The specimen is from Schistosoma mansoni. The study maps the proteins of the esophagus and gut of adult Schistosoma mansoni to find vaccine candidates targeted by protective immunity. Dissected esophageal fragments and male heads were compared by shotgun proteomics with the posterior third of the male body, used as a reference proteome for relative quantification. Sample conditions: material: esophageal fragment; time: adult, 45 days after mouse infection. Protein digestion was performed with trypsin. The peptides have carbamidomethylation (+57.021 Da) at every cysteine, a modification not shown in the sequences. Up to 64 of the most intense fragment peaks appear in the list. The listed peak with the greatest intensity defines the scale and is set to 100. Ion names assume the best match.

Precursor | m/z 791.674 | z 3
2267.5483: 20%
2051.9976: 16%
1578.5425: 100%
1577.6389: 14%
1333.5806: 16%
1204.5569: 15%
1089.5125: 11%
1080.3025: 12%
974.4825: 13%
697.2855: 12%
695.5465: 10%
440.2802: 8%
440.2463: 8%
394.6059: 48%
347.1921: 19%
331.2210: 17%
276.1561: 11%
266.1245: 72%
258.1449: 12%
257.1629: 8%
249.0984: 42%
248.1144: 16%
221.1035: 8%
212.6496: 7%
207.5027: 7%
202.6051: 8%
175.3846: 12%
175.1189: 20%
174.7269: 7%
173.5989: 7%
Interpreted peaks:
m/z 276.1561: y2
m/z 347.1921: y3
m/z 974.4825: y8
m/z 1089.5125: y9
m/z 1204.5569: y10
m/z 1333.5806: y11
m/z 1577.6389: y13
m/z 266.1245: b2
m/z 697.2855: b6
m/z 258.1449: y2-H2O
m/z 248.1144: b2-H2O
m/z 249.0984: b2-NH3
Best candidate: HQTNESVDEEDDNDRIEAEK
Est. probability: 0.90
Alternative assignments: n/a
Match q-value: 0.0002 | Neutral mass: 2372.000 Da